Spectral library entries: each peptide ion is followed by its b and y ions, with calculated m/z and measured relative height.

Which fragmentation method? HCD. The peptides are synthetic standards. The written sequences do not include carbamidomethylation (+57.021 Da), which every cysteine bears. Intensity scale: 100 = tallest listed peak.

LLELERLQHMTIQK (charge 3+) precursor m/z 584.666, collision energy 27
147.113	4 "y1"
227.175	16 "b2"
275.171	3 "y2"
356.218	4 "b3"
379.205	2 "y6^2"
388.255	1 "y3"
489.303	3 "y4"
566.827	3 "b9^2"
577.827	3 "y9^2"
620.344	4 "y5"
632.348	2 "b10^2"
642.348	8 "y10^2"
682.871	3 "b11^2"
698.890	23 "y11^2"
739.413	2 "b12^2"
757.403	4 "y6"
763.411	100 "y12^2"
803.443	3 "b13^2"
819.953	30 "y13^2"
995.588	2 "b8"

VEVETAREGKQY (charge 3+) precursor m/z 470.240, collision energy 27
182.081	4 "y1"
229.118	37 "b2"
310.140	5 "y2"
328.187	2 "b3"
426.222	1 "y7^2"
476.746	10 "y8^2"
495.256	1 "y4"
541.267	23 "y9^2"
590.801	100 "y10^2"
655.323	52 "y11^2"
780.400	2 "y6"
851.437	3 "y7"
952.485	8 "y8"
1081.527	6 "y9"

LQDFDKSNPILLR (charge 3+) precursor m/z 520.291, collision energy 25
175.119	1 "y1"
242.150	18 "b2"
288.203	2 "y2"
306.216	12 "y5^2"
357.177	3 "b3"
401.287	11 "y3"
470.801	3 "y8^2"
474.725	2 "b8^2"
514.371	2 "y4"
523.251	2 "b9^2"
528.314	5 "y9^2"
601.848	13 "y10^2"
611.424	15 "y5"
619.272	1 "b5"
659.362	100 "y11^2"
723.391	14 "y12^2"
725.467	2 "y6"
812.499	5 "y7"
948.442	4 "b8"

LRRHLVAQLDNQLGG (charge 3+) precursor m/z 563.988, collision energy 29
133.061	9 "y2"
246.145	4 "y3"
282.180	5 "b4^2"
388.256	2 "b6^2"
423.775	1 "b7^2"
487.804	17 "b8^2"
544.346	12 "b9^2"
601.859	35 "b10^2"
603.273	4 "y6"
658.881	24 "b11^2"
722.910	100 "b12^2"
779.452	11 "b13^2"

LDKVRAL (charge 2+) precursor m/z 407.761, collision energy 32
132.102	3 "y1"
229.118	8 "b2"
293.705	25 "y5^2"
306.695	3 "b5^2"
342.214	8 "b6^2"
351.219	34 "y6^2"
359.240	22 "y3"
458.309	77 "y4"
586.404	85 "y5"
683.420	4 "b6"
701.430	100 "y6"

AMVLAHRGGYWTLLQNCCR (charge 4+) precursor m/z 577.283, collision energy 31
175.119	11 "y1"
203.085	18 "b2"
302.153	12 "b3"
335.150	11 "y2"
369.145	4 "y5^2"
425.687	3 "y6^2"
495.180	24 "y3"
528.774	15 "b10^2"
609.223	100 "y4"
621.814	28 "b11^2"
672.338	92 "b12^2"
728.880	51 "b13^2"
737.282	96 "y5"
785.422	8 "b14^2"
849.451	3 "b15^2"
850.366	31 "y6"
946.444	3 "y15^2"
1056.541	10 "b10"

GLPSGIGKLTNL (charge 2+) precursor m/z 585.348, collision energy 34
132.102	8 "y1"
171.113	12 "b2"
246.145	17 "y2"
268.166	3 "b3"
347.193	7 "y3"
355.198	19 "b4"
460.277	4 "y4"
500.295	100 "y10^2"
525.303	3 "b6"
588.372	6 "y5"
645.393	40 "y6"
710.420	1 "b8"
758.477	7 "y7"
815.499	30 "y8"
823.504	2 "b9"
902.531	44 "y9"
924.551	2 "b10"
999.583	12 "y10"

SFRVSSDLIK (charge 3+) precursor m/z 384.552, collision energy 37
147.113	100 "y1"
196.108	13 "b3^2"
235.108	11 "b2"
245.642	2 "b4^2"
260.197	45 "y2"
373.281	12 "y3"
391.209	63 "b3"
459.274	3 "y8^2"
488.308	8 "y4"
490.277	14 "b4"
575.340	8 "y5"
577.309	13 "b5"
662.372	5 "y6"
664.341	3 "b6"
779.368	40 "b7"

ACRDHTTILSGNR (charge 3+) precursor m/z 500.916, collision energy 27
175.119	5 "y1"
273.653	3 "y5^2"
289.162	1 "y2"
320.635	20 "b5^2"
330.195	2 "y6^2"
346.183	17 "y3"
371.158	40 "b6^2"
421.682	46 "b7^2"
431.243	2 "y8^2"
433.215	78 "y4"
478.224	39 "b8^2"
499.773	2 "y9^2"
503.203	5 "b4"
534.766	13 "b9^2"
546.299	100 "y5"
578.282	5 "b10^2"
635.337	3 "y11^2"
640.262	22 "b5"
659.383	45 "y6"
715.352	2 "y12^2"
741.310	3 "b6"
760.431	35 "y7"
842.357	7 "b7"
861.479	7 "y8"
955.441	3 "b8"

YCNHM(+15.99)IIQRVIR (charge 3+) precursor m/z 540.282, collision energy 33
175.119	29 "y1"
288.203	4 "y2"
324.101	37 "b2"
336.219	4 "y5^2"
387.271	6 "y3"
392.761	12 "y6^2"
438.144	4 "b3"
449.303	20 "y7^2"
522.821	25 "y8^2"
575.203	6 "b4"
591.350	45 "y9^2"
648.372	100 "y10^2"
666.321	4 "b10^2"
722.238	2 "b5"
728.387	61 "y11^2"